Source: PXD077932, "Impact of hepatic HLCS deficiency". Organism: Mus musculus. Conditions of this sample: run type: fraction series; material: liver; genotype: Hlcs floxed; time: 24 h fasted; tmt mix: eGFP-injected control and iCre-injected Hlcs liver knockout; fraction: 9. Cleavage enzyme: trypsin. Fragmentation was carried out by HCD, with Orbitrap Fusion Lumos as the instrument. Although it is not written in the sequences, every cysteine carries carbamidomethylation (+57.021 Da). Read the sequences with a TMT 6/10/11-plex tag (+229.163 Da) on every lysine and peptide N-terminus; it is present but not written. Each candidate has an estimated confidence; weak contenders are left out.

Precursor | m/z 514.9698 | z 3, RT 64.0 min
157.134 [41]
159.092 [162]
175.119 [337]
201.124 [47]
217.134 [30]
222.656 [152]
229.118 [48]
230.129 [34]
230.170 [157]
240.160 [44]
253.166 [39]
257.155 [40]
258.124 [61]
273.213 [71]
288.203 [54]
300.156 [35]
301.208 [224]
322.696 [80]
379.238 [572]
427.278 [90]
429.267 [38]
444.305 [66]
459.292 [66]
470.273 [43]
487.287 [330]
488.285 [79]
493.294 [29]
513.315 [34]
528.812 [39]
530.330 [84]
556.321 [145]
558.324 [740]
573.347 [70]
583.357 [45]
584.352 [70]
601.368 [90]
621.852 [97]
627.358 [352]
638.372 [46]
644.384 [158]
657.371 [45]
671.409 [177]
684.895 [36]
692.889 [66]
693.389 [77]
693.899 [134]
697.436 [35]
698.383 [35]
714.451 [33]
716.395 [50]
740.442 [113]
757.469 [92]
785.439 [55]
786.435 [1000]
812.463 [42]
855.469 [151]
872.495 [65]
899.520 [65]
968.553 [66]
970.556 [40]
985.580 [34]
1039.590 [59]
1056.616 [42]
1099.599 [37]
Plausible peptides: {"AWALDIAELRR": "99%"}
PTMs: only the fixed ones | Elemental formula: C67[13C]4H116N19[15N]O18 | Share of listed intensity explained: 84% | Bonds covered: 9 of 10 | Source protein: Alanine aminotransferase 1 (Gpt, Q8QZR5) | Position in protein: 213-223 | Precursor neutral mass: 1541.888 Da | Order not shown by the fragments: L9-R10
Assignments:
Imm-W 159.092
y1 175.119
int(LD-28) 201.124
y3^2 222.656
int(LD) 229.118
int(WA-28) 230.129
intact tag 230.170
int(WA) 258.124
a1 273.213
int(ALD) 300.156
b1 301.208
y5^2 322.696
y6^2 379.238
y3-17 427.278
y3 444.305
a2 459.292
int(AELR) 470.273
b2 487.287
y8^2 493.294
y9^2 528.812
a3 530.330
y4-17 556.321
b3 558.324
y4 573.347
y10^2 621.852
y5-17 627.358
y5 644.384
b4 671.409
b10^2 684.895
y6-17 740.442
y6 757.469
b5 786.435
y7-17 855.469
y7 872.495
b6 899.520
y8-17 968.553
b7 970.556
y8 985.580
y9-17 1039.590
y9 1056.616
b8 1099.599